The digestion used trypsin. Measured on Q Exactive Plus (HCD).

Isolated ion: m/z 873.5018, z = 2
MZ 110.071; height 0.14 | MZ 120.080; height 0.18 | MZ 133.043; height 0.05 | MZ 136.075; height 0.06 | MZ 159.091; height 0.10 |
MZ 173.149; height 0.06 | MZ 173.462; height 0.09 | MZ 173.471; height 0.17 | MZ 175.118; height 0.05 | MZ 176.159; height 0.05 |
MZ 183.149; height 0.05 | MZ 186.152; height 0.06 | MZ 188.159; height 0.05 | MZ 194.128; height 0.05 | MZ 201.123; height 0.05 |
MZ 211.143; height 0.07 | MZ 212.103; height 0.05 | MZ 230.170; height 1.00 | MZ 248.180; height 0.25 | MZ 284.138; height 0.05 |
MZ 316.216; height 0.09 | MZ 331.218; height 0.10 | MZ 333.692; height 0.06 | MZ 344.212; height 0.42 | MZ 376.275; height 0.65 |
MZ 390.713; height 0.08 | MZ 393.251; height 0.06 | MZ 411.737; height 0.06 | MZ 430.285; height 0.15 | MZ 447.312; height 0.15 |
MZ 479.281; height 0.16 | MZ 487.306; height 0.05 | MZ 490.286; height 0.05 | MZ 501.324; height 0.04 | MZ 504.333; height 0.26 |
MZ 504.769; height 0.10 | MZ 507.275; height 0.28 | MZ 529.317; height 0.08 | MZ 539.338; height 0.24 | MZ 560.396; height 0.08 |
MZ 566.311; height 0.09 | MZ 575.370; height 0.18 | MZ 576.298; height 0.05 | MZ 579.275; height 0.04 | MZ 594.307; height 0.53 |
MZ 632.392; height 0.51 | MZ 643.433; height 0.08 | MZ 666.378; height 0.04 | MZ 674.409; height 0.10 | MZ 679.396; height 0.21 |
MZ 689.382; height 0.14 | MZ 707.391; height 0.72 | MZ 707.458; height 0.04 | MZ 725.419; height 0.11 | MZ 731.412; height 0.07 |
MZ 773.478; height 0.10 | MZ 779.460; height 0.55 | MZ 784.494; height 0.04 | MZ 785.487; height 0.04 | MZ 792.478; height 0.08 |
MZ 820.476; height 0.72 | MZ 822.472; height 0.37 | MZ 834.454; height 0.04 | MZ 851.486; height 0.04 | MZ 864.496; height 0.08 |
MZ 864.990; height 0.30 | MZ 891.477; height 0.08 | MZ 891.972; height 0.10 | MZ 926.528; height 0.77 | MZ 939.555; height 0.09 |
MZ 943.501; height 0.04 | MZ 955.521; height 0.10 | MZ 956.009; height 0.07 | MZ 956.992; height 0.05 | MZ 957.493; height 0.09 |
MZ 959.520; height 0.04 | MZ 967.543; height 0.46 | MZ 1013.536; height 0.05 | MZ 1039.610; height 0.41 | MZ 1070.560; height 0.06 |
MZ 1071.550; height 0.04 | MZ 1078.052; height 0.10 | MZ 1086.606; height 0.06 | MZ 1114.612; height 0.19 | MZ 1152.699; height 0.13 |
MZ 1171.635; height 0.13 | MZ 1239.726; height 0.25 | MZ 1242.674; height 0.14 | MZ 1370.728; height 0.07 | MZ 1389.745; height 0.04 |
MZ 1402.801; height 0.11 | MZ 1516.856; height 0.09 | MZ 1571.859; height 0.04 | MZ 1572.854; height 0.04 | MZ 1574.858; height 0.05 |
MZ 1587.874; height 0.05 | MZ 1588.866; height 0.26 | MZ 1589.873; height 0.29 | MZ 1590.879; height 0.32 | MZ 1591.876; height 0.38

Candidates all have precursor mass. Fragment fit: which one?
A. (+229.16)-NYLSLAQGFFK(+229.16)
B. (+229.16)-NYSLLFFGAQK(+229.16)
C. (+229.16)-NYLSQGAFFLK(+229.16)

Answer: B
Matched b and y ions: 10 for A, 20 for B and 8 for C.

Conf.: 99%
Annotated peaks: immonium F = 120.080, immonium Y = 136.075, int. SL = 201.123, whole tag = 230.170, a1 = 316.216, b1 = 344.212, y1 = 376.275, a2 = 479.281, y2-NH3 = 487.306, y2 = 504.333, b2 = 507.275, a3 = 566.311, y3 = 575.370, b3-H2O = 576.298, b3 = 594.307, y4 = 632.392, a4 = 679.396, b4-H2O = 689.382, b4 = 707.391, y5 = 779.460, a5 = 792.478, b5 = 820.476, parent-H2O++ = 864.496, parent-NH3++ = 864.990, y6 = 926.528, a6 = 939.555, b6 = 967.543, y7 = 1039.610, b7 = 1114.612, y8 = 1152.699, b8 = 1171.635, y9 = 1239.726, b9 = 1242.674, b10 = 1370.728, y10 = 1402.801